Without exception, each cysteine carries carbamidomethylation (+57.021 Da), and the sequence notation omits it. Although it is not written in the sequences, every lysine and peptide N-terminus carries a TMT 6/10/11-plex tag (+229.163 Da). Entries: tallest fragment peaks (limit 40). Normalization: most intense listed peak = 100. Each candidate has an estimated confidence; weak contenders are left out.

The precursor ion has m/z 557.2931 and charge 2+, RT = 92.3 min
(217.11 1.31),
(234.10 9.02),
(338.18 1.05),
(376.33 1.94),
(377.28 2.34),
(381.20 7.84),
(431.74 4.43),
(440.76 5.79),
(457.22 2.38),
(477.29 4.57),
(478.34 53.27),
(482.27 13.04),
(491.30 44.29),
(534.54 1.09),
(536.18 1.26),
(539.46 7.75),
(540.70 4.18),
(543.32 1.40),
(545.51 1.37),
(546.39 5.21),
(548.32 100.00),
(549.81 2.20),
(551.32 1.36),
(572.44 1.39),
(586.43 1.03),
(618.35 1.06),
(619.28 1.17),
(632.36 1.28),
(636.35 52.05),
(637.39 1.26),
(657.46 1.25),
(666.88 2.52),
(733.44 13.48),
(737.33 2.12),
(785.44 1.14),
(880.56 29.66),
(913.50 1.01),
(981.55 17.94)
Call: FTPGTFTN
Confidence: 99%
Not ruled out: nothing close
Elemental formula: C49[13C]4H77N10[15N]O15
Precursor mass error: +1.0 ppm
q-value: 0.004
Neutral mass: 1112.572 Da
Termini: one end was not made by the enzyme
Residues whose order the peaks leave open: none
Matched peaks: y(2) 234.10, b(1) 377.28, y(3) 381.20, b(2) 478.34, y(4) 482.27, y(5) 539.46, parent-H2O(2+) 548.32, b(4) 632.36, y(6) 636.35, y(6)+i 637.39, b(5) 733.44, y(7) 737.33, b(6) 880.56, b(7) 981.55

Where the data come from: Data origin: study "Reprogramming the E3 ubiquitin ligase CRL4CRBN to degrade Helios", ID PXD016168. The analysed material came from Homo sapiens. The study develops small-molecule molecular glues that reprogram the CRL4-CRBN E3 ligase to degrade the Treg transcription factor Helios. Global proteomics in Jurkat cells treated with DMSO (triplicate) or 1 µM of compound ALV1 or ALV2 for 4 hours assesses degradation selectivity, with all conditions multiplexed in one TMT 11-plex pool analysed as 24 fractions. Conditions of this sample: run type: fraction series; strain: Jurkat; material: cells; health: T-cell acute lymphoblastic leukemia cell line; time: 4 hours; tmt channels: vehicle (DMSO) x3, ALV1 1 µM, ALV2 1 µM; fraction: 9. The peptides result from digestion with trypsin. Tandem mass spectra were obtained on Orbitrap Fusion Lumos by means of CID fragmentation. Fragment tolerance: 0.5 m/z.